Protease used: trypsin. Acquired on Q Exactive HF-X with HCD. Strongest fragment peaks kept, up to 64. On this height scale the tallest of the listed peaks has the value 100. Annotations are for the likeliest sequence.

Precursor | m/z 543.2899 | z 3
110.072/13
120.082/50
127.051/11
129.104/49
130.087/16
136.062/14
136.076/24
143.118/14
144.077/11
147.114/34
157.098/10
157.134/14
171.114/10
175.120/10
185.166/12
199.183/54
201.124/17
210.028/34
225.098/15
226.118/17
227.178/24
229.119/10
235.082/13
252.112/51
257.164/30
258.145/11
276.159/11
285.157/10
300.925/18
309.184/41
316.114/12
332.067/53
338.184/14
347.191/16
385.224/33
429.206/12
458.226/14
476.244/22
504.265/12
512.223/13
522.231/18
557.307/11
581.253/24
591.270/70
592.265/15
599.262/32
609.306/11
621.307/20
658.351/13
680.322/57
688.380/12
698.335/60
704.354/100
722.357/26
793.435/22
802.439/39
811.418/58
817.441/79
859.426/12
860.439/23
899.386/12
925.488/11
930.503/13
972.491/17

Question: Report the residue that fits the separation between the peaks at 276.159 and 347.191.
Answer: The distance between the peaks is 71.032, which fits the residue mass of alanine (A), 71.037.

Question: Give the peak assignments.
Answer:
| m/z | ion |
|---|---|
| 147.114 | y1 +K |
| 276.159 | y2 +E |
| 347.191 | y3 +A |
| 476.244 | y4 +E |
| 591.270 | y5 +D |
| 704.354 | y6 +L |
| 817.441 | y7 +L |
| 252.112 | b2 +NH |
| 512.223 | b4 +PY |
| 599.262 | b5 +S |
| 698.335 | b6 +V |
| 811.418 | b7 +I |
| 129.104 | y1-H2O |
| 130.087 | y1-NH3 |
| 258.145 | y2-H2O |
| 458.226 | y4-H2O |
| 235.082 | b2-NH3 |
| 581.253 | b5-H2O |
| 680.322 | b6-H2O |
| 199.183 | internal-IL-CO |
| 201.124 | internal-LD-CO |
| 227.178 | internal-IL |
| 229.119 | internal-LD |
| 429.206 | internal-LDEA |
| 110.072 | Imm-H |
| 136.076 | Imm-Y |

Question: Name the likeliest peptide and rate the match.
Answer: NHPYSVILLDEAEK - 99%

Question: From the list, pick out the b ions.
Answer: b2, b4, b5, b6 and b7.

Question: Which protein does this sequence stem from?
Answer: ATP-dependent Clp protease ATP-binding subunit (KII88_06655, A0AB35FZZ1, Leuconostoc gelidum), residues 617 to 630 (not unique: other genes encoding it, 1).

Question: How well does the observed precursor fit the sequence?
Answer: Compared with the calculated m/z (543.2824), the error amounts to +13.8 ppm.

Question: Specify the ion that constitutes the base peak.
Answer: Ion y6 is the peak at m/z 704.354: the last 6 residues (LDEAEK), charge 1+.